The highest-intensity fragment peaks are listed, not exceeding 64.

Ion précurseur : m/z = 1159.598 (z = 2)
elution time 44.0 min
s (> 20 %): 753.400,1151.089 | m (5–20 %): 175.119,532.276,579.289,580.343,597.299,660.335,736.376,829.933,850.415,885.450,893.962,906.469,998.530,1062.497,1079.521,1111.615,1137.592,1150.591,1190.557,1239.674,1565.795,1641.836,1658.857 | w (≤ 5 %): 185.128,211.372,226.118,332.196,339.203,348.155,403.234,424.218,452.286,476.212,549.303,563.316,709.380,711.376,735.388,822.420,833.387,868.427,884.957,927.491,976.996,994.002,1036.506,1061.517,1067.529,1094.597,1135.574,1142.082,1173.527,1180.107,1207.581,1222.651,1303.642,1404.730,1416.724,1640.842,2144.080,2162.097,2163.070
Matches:
1) ALFAEQPQLIQPGGN(deam)AYTSRR	firm, 99%
Modified residues: deamidation on N15
Matched intensity: 84%
Bonds covered: 12 of 20
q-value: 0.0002
From protein: C-phycocyanin beta subunit (cpcB, Q54714)
Residues: 58-78
Neutral mass: 2317.181 Da
Residues the ladder does not order: A1-L2, P7-Q8, P12-G14, A16-R20
Assignments:
175.119	y1
185.128	b2
226.118	int. QP
332.196	b3
339.203	int. PQL
348.155	int. FAE
403.234	b4
452.286	int. PQLI
476.212	int. FAEQ
532.276	b5
580.343	int. PQLIQ
660.335	b6
735.388	y6-H2O
736.376	y6-NH3
753.400	y6
829.933	y15++
850.415	y7-H2O
868.427	y7
884.957	y16-H2O++
885.450	b8
893.962	y16++
994.002	y18++
998.530	b9
1061.517	y10-H2O
1062.497	y10-NH3
1067.529	y19++
1079.521	y10
1094.597	b10-NH3
1111.615	b10
1150.591	precursor-H2O++
1151.089	precursor-NH3++
1190.557	y11-NH3
1207.581	y11
1222.651	b11-NH3
1239.674	b11
1303.642	y12-NH3
1416.724	y13-NH3
1565.795	b15
1640.842	y15-H2O
1641.836	y15-NH3
1658.857	y15
2144.080	b20

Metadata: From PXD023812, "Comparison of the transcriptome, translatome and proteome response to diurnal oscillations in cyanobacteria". Derived from Synechocystis sp. PCC 6803 substr. GT-I. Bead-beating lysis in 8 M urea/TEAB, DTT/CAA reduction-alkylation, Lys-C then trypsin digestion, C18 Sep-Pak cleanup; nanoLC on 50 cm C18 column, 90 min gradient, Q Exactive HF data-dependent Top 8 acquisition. Sample details: strain: PCC 6803 substrain GT-I; material: cells; medium: BG-11; setting: turbidostat photobioreactor, artificial day-night light regime, 7% CO2. Digestion was done with trypsin. The instrument in this experiment was Q Exactive HF; ions were fragmented by HCD.